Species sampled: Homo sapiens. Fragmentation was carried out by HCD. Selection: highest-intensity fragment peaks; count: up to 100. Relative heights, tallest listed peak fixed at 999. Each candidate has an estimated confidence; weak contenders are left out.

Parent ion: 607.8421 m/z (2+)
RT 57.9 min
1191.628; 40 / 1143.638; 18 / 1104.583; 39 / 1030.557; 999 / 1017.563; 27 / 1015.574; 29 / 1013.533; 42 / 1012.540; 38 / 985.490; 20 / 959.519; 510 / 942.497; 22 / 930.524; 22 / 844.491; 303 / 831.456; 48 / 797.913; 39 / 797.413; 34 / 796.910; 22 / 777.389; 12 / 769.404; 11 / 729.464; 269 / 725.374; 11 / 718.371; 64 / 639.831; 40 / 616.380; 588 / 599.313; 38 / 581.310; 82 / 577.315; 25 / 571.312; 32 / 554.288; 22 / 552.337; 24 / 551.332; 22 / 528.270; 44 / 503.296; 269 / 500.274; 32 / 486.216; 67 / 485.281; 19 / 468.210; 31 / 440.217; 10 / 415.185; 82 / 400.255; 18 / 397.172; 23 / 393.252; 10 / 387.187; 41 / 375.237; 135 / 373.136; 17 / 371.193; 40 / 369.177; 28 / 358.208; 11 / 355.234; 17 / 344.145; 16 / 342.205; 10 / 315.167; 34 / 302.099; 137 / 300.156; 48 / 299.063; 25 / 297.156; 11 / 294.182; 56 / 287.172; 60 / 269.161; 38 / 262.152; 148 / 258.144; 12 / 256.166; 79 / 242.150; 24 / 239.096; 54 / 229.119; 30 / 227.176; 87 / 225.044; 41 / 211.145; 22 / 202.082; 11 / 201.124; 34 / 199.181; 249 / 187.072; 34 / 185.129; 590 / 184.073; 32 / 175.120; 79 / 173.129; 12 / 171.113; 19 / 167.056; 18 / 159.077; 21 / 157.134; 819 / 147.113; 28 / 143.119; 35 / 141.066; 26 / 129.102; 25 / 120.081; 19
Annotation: 175.120 [y1+ +R], 262.152 [y2+ +S], 375.237 [y3+ +L], 503.296 [y4+ +Q], 616.380 [y5+ +L], 729.464 [y6+ +I], 844.491 [y7+ +D], 959.519 [y8+ +D], 1030.557 [y9+ +A], 1143.638 [y10+ +L], 185.129 [b2+ +AL], 256.166 [b3+ +A], 371.193 [b4+ +D], 486.216 [b5+ +D], 358.208 [y3-NH3+], 485.281 [y4-H2O+], 942.497 [y8-NH3+], 1012.540 [y9-H2O+], 1013.533 [y9-NH3+], 468.210 [b5-H2O+], 157.134 [a2+], 159.077 [internal AD-CO], 173.129 [internal LS-CO], 187.072 [internal AD], 199.181 [internal IL-CO], 201.124 [internal LS], 227.176 [internal IL], 229.119 [internal DI], 242.150 [internal LQ], 300.156 [internal LAD], 302.099 [internal ADD], 342.205 [internal DIL], 344.145 [internal DDI], 355.234 [internal ILQ], 415.185 [internal LADD]
Suggested sequence: ALADDILQLSR (0.99)
Modified residues: none | Calculated mass: 1213.6667 Da | Precursor error: +2.5 ppm | Matched intensity: 80% | From protein: Mitoguardin 2 (MIGA2, Q7L4E1) | Residues: 548-558 | Protein's organism: Homo sapiens | Order taken from the database: none